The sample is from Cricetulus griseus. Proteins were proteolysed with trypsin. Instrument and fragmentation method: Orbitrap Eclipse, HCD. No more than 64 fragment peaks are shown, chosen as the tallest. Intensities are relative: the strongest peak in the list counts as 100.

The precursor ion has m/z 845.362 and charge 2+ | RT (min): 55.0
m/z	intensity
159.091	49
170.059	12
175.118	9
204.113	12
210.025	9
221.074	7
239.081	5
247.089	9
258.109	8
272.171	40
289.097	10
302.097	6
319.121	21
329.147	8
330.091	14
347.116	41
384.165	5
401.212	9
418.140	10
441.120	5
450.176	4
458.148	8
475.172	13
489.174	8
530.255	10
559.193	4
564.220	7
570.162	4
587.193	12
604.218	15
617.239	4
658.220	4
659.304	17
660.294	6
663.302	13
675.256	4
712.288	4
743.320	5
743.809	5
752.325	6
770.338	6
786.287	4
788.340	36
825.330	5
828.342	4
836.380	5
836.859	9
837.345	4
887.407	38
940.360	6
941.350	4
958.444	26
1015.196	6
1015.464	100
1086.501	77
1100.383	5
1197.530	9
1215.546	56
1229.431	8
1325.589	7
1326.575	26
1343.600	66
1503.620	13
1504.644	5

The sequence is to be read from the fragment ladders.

The neutral mass of the precursor (m/z 845.362, 2+) is 1688.709 Da.

The y series is read from the C-terminus and starts from water plus a proton (19.018):
y1 175.118: +156.100 = R
y2 272.171: +97.053 = P
y3 401.212: +129.041 = E
y4 530.255: +129.043 = E
y5 659.304: +129.049 = E
y6 788.340: +129.036 = E
y7 887.407: +99.067 = V
y8 958.444: +71.037 = A
y9 1015.464: +57.020 = G
y10 1086.501: +71.037 = A
y11 1215.546: +129.045 = E
y12 1343.600: +128.054 = Q
y13 1503.620: +160.020 = C(+57.02)
From: last y ion; to: whole peptide (MH+); difference: 186.10 = W

Reading from the N-terminal end, the b series starts at a proton (1.007):
b2 347.116: +346.109 = a gap consistent with C(+57.02) + W
b3 475.172: +128.056 = Q
b4 604.218: +129.046 = E
b5 675.256: +71.038 = A

Record: peptide WC(cam)QEAGAVEEEEPR, matched; mass 1688.710 Da, calculated.

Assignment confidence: confident
Identified fragments:
1015.464: y9+
1086.501: y10+
1343.600: y12+
1215.546: y11+
159.091: immonium W
347.116: b2+
272.171: y2+
887.407: y7+
788.340: y6+
1326.575: y12-NH3+
958.444: y8+
319.121: a2+
659.304: y5+
604.218: b4+
663.302: y12-H2O++
1503.620: y13+
475.172: b3+
587.193: b4-NH3+
418.140: int C(cam)QE
289.097: int C(cam)Q
530.255: y4+
1197.530: y11-H2O+
401.212: y3+
175.118: y1+
258.109: int QE
329.147: int QEA
458.148: b3-NH3+
489.174: int C(cam)QEA
1325.589: y12-H2O+
752.325: y13++
743.320: y13-H2O++
743.809: y13-NH3++
786.287: b7-NH3+
675.256: b5+